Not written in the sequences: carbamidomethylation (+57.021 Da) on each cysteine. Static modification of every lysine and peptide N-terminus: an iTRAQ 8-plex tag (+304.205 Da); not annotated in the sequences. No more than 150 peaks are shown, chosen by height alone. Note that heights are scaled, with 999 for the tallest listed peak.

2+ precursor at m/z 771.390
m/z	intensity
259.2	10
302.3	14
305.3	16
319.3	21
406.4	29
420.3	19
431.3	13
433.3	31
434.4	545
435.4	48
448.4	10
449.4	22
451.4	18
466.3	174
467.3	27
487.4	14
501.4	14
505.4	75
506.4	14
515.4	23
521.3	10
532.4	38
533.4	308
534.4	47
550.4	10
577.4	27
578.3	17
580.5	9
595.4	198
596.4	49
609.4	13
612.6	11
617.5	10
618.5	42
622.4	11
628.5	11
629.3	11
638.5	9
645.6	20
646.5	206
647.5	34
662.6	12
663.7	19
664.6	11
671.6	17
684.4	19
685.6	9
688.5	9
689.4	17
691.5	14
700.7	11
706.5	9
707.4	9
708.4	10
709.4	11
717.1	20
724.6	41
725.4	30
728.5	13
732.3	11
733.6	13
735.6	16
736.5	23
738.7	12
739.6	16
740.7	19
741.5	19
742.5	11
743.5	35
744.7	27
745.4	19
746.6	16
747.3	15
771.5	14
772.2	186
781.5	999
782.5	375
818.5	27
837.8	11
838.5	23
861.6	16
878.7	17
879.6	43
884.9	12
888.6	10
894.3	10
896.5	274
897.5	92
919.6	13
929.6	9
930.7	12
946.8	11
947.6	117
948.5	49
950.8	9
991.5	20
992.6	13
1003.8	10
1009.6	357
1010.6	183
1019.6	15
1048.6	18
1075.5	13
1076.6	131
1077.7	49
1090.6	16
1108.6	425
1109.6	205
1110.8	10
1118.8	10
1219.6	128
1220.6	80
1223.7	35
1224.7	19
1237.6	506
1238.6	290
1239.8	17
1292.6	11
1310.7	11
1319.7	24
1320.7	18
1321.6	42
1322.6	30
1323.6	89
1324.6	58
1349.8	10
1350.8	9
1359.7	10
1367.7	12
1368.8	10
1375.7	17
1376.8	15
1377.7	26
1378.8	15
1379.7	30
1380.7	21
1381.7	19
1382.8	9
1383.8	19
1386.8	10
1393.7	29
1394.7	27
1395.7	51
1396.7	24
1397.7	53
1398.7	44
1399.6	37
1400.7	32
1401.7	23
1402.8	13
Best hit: EVLDGEEFSGR 99%
Modified residues: only the fixed ones
Share of listed intensity explained: 62%
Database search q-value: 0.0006
Measured neutral mass: 1540.765 Da
Order taken from the database: S9-R11
Fragment annotation: y3 = 319.3 | y4 = 466.3 | y5 = 595.4 | y7 = 781.5 | y8 = 896.5 | y9 = 1009.6 | y10 = 1108.6 | b1 = 434.4 | b2 = 533.4 | b3 = 646.5 | b5 = 818.5 | b6 = 947.6 | b7 = 1076.6 | b8 = 1223.7 | y5-H2O = 577.4 | y8-NH3 = 879.6 | y9-H2O = 991.5 | b2-H2O = 515.4 | b4-H2O = 743.5 | a1 = 406.4 | a3 = 618.5 | b1 isotope = 435.4 | y4 isotope = 467.3 | b2 isotope = 534.4 | y5 isotope = 596.4 | b3 isotope = 647.5 | y7 isotope = 782.5 | y8 isotope = 897.5 | b6 isotope = 948.5 | y9-H2O isotope = 992.6 | y9 isotope = 1010.6 | b7 isotope = 1077.7 | y10 isotope = 1109.6 | b8 isotope = 1224.7

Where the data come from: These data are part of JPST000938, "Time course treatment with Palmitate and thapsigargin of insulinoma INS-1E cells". Origin (species): Rattus rattus. Proteolytic enzyme: trypsin. Acquired on LTQ Orbitrap Velos with CID. MS2 resolution: low (0.5 m/z tolerance).